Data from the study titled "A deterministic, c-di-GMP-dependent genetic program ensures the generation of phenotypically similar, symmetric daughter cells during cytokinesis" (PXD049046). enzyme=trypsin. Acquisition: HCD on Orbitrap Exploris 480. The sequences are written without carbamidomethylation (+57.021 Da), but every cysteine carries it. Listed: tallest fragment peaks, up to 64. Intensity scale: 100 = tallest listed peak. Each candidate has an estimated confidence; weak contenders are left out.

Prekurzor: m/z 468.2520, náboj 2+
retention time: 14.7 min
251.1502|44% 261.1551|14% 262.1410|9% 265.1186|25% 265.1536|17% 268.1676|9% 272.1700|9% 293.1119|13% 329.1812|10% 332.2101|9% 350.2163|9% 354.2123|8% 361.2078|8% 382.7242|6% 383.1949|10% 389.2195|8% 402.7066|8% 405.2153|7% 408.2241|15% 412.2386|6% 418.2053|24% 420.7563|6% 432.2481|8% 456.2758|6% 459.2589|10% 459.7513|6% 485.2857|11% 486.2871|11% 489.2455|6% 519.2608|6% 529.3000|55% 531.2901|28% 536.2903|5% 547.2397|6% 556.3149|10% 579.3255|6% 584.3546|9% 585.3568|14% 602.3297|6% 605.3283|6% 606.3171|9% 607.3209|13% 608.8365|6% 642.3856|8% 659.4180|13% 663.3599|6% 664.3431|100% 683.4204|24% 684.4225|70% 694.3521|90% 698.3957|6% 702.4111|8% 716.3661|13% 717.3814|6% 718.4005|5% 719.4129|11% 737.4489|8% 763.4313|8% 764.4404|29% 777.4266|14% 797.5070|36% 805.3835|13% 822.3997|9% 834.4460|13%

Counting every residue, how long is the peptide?
A total of 10 residues.

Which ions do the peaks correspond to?
261.1551: y_3, 329.1812: b_4, 389.2195: y_8^2+, 408.2241: y_4, 519.2608: y_5-17, 536.2903: y_5, 607.3209: y_6, 664.3431: y_7, 777.4266: y_8, 834.4460: y_9

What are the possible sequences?
TGIGAQFGGK
Assignment confidence: 0.99
Looks chimeric with: HLVVPVNR/2 at m/z 467.29, with 251.1502: b_2, 350.2163: b_3, 485.2857: y_4, 584.3546: y_5, 683.4204: y_6